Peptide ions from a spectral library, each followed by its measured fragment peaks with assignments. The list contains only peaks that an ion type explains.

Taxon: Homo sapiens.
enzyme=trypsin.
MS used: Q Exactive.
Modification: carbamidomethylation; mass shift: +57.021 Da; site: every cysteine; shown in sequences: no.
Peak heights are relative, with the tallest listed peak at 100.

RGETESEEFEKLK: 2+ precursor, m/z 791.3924
388.293,1 (y3)
709.332,1 (b12-H2O^2)
718.335,4 (b12^2)
782.882,3 (parent-NH3^2)
789.342,1 (b7)
918.377,3 (b8)
1065.453,1 (b9)
1194.475,10 (b10)
1322.589,1 (b11)
1418.646,2 (b12-NH3)
1581.771,100 (parent)
Estimated confidence: 99%